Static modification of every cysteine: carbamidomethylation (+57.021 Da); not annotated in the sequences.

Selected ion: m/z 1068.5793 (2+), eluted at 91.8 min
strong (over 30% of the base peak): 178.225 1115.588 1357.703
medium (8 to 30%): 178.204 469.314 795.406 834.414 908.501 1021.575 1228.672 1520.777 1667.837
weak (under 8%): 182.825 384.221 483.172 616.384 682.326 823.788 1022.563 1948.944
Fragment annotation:
469.31  b3
616.38  b4
834.41  y7
908.50  b6
1021.58  b7
1115.59  y10
1228.67  y11
1357.70  y12
1520.78  y13
1667.84  y14
Best candidate: LLK(gg)FYELPALSAEIVCR (0.90)
Modified residues: a diglycine remnant of ubiquitin on K3
Elemental formula: C98H158N24O27S
Calculated monoisotopic mass: 2135.1449 Da
Matched intensity: 70%
Source protein: E3 ubiquitin-protein ligase RNF213 (RNF213, Q63HN8)
Location: 861-877
Protein's organism: Homo sapiens
Stretches of unproven order: L1-K3, P8-L10, S11-R17

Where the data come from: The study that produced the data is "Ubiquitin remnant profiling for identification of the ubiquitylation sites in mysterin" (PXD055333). The sample material stems from Homo sapiens. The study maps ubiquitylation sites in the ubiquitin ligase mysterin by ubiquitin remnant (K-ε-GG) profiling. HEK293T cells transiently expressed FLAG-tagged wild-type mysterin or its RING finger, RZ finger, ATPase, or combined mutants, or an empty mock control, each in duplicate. Proteins were digested with trypsin. Fragmentation by HCD; spectra measured on Orbitrap Fusion Lumos.